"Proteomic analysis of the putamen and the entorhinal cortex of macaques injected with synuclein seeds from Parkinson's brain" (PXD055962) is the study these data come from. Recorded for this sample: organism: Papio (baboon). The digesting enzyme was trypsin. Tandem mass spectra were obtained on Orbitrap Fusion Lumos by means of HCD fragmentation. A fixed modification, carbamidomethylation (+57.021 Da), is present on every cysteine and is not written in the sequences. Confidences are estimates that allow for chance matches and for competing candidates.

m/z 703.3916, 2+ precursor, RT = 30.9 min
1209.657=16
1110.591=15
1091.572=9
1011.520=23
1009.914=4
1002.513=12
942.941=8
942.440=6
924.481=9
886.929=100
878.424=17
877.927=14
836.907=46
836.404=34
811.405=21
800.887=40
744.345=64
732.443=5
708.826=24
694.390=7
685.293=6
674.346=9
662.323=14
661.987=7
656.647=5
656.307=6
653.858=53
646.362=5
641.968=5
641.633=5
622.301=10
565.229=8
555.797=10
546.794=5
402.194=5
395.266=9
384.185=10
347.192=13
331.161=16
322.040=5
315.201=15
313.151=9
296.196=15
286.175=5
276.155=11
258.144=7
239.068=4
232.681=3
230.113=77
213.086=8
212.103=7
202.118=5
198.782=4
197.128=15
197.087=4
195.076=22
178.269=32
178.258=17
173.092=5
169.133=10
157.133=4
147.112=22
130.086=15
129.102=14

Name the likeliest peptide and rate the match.
#1 VPVVSLHSTGNPAK	99%

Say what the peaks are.
129.102 (y1-18) | 130.086 (y1-17) | 147.112 (y1) | 169.133 (a2) | 197.128 (b2) | 286.175 (VVS internal) | 296.196 (b3) | 315.201 (y3) | 395.266 (b4) | 546.794 (y11-18^2) | 555.797 (y11^2) | 653.858 (y13^2) | 674.346 (y7) | 694.390 (prec-18^2) | 732.443 (b7) | 811.405 (y8) | 924.481 (y9) | 1011.520 (y10) | 1091.572 (b11) | 1110.591 (y11) | 1209.657 (y12)

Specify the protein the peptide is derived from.
Dipeptidyl peptidase like 10 (DPP10, A0A2I3N9R2, Papio anubis), residues 502 to 515.